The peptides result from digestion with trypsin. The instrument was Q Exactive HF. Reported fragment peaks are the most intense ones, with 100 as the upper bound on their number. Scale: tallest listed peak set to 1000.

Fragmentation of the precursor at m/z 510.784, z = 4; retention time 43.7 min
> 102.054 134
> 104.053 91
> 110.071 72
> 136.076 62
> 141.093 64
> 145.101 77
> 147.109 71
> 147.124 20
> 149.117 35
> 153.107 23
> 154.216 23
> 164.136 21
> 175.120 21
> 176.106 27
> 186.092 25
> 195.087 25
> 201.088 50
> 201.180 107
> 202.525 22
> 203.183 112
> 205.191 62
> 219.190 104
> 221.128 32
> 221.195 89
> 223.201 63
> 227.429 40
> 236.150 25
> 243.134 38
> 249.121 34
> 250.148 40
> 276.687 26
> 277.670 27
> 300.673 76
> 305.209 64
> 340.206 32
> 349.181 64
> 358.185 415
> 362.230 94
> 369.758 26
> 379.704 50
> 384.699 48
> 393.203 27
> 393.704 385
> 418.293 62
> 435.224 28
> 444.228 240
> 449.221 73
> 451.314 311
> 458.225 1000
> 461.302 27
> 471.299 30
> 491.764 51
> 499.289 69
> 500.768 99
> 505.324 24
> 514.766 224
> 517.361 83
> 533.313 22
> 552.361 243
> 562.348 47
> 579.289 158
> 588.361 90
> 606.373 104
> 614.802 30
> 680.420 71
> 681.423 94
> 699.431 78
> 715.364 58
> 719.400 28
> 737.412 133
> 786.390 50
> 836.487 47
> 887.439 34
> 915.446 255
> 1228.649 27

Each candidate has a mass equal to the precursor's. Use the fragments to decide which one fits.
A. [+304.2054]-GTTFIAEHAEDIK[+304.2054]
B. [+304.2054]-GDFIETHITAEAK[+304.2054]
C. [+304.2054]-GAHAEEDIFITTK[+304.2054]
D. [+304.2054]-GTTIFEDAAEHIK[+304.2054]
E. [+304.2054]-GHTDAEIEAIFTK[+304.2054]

[+304.2054]-GHTDAEIEAIFTK[+304.2054], listed as E.

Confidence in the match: 99%
Peak identities: 451.31 is y1, 552.36 is y2, 276.69 is y2(2+), 699.43 is y3, 362.23 is b1, 499.29 is b2, 250.15 is b2(2+), 300.67 is b3(2+), 715.36 is b4, 358.19 is b4(2+), 786.39 is b5, 393.70 is b5(2+), 915.45 is b6, 458.23 is b6(2+), 514.77 is b7(2+), 579.29 is b8(2+), 614.80 is b9(2+), 681.42 is y3-H2O, 349.18 is b4-H2O(2+), 384.70 is b5-H2O(2+), 449.22 is b6-H2O(2+), 471.30 is a2, 201.09 is internal AE, 221.13 is internal FT-CO, 243.13 is internal EI, 249.12 is internal FT, 102.05 is immonium E, 110.07 is immonium H, 305.21 is intact tag